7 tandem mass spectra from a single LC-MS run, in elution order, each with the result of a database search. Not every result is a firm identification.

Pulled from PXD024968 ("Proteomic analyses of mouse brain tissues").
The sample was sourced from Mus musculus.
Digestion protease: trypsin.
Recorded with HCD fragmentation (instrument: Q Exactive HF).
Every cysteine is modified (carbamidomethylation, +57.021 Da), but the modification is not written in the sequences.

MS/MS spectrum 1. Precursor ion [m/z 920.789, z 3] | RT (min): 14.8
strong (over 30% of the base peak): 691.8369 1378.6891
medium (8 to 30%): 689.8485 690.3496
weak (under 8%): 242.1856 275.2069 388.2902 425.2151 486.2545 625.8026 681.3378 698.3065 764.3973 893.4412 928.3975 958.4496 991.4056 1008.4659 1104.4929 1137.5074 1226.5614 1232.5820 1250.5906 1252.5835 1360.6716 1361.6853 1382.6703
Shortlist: unknown

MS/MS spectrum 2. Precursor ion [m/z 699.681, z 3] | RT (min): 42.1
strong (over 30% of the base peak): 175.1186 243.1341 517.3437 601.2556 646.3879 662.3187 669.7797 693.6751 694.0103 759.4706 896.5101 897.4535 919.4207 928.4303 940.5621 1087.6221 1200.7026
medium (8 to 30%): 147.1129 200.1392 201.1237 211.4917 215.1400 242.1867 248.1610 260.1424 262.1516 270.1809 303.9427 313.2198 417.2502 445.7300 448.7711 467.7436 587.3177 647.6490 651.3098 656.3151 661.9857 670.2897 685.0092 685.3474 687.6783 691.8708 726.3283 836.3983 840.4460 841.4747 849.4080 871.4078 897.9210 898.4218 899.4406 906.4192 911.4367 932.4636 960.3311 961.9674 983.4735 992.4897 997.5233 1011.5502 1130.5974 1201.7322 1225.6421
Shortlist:
* IKNAYEESLDHLETLKR with a calcium ion in place of two protons (+37.947 Da) (unlocalised)	0.90
Peak assignments: 175.1186 (y1), 200.1392 (y3-NH3^2+), 201.1237 (internal SL), 215.1400 (internal TL), 242.1867 (b2), 243.1341 (internal LE), 448.7711 (y7^2+), 517.3437 (y4), 601.2556 (b10^2+), 646.3879 (y5), 661.9857 (y16^3+), 662.3187 (y16^3+ 13C), 669.7797 (b11^2+), 693.6751 (precursor-H2O^3+), 694.0103 (precursor-NH3^3+), 726.3283 (b12^2+), 759.4706 (y6), 871.4078 (y14^2+), 897.9210 (b15^2+), 898.4218 (b15^2+ 13C), 919.4207 (y15-H2O^2+), 928.4303 (y15^2+), 961.9674 (b16^2+), 983.4735 (y16-H2O^2+), 992.4897 (y16^2+), 1011.5502 (y8)

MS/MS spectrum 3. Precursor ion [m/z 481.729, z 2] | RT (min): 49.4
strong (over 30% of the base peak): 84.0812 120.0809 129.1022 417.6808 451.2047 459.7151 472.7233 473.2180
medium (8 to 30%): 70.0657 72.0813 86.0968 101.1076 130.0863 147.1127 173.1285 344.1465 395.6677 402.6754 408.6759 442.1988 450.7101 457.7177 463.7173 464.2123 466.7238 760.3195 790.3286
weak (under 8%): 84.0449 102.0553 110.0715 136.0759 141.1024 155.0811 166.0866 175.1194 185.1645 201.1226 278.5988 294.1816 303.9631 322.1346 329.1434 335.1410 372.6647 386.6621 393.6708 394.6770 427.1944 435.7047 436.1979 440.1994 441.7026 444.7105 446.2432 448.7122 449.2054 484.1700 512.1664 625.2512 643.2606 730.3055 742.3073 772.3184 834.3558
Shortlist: unknown

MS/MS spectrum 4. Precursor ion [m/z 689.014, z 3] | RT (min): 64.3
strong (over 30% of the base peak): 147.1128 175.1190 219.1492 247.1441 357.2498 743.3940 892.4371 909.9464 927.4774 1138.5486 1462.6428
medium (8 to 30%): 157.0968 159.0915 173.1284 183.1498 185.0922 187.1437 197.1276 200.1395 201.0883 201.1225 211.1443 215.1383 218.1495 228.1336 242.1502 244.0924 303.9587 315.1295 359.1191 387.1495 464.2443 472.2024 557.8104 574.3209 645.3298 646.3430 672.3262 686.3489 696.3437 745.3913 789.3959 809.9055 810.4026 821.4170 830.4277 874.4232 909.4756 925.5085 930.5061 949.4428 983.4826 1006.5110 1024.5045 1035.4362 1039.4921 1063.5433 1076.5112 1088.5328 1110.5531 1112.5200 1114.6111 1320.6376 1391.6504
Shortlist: no confident match

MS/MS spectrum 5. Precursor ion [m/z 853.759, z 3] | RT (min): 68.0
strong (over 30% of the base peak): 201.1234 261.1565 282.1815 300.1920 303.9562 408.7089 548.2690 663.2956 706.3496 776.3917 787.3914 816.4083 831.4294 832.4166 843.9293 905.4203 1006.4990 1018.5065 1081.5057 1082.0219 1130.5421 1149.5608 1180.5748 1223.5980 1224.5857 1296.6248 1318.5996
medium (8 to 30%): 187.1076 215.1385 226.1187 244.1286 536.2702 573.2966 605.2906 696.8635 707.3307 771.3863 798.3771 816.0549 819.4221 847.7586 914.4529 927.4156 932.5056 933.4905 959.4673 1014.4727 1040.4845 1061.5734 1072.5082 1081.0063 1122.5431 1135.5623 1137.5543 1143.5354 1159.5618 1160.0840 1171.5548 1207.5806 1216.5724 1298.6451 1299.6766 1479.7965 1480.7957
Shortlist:
* LSVVDQEKVDKFMIELDGTENK and a sodium ion in place of a proton (+21.982 Da), position not fixed by the fragments	0.90
Peak assignments: 187.1076 (internal SV), 201.1234 (b2), 244.1286 (y2-NH3), 261.1565 (y2), 282.1815 (b3-H2O), 300.1920 (b3), 548.2690 (y5), 663.2956 (y6), 696.8635 (b12-H2O^2+), 771.3863 (b7), 819.4221 (b14-NH3^2+), 847.7586 (precursor-H2O^3+), 905.4203 (y8), 959.4673 (y16^2+), 1006.4990 (b17^2+), 1018.5065 (y9), 1072.5082 (y18-NH3^2+), 1081.0063 (y18^2+), 1130.5421 (y19^2+), 1135.5623 (b10), 1149.5608 (y10), 1171.5548 (y20-NH3^2+), 1223.5980 (y21^2+), 1296.6248 (y11)

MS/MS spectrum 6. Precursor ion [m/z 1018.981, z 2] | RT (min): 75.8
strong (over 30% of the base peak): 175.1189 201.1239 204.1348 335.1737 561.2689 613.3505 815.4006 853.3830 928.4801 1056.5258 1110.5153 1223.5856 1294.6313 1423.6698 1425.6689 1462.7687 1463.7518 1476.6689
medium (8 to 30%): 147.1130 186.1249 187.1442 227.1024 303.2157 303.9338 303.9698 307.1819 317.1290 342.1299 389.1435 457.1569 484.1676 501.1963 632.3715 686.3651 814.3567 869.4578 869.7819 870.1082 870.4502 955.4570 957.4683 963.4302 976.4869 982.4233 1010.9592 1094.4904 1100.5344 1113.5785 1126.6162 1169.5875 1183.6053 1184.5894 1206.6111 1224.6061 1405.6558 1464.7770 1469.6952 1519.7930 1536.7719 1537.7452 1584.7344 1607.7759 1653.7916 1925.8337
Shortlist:
* N[Deamidated]AENAIEALKEYEPEMGK	0.55
* NAEN[Deamidated]AIEALKEYEPEMGK	0.40
Positional isomers that this scan does not fully resolve.
Peak assignments for the first candidate: 147.1130 (y1), 186.1249 (y2-H2O), 204.1348 (y2), 335.1737 (y3), 484.1676 (b5-NH3), 501.1963 (b5), 561.2689 (y5), 814.3567 (b8), 853.3830 (y7), 982.4233 (y8), 1110.5153 (y9), 1184.5894 (b11), 1223.5856 (y10), 1294.6313 (y11), 1405.6558 (y12-H2O), 1423.6698 (y12), 1476.6689 (b13), 1536.7719 (y13), 1607.7759 (y14)

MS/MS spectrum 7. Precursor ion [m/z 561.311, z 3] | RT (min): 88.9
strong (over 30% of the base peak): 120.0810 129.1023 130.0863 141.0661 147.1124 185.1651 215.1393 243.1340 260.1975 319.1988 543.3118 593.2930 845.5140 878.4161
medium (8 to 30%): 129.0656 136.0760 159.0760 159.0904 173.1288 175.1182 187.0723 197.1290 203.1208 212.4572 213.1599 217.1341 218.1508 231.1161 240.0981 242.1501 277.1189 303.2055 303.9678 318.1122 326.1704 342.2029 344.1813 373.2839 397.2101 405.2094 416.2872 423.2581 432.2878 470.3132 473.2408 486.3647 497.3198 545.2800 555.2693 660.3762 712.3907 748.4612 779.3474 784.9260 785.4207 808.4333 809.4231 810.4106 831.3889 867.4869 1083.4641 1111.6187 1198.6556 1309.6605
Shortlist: no reliable match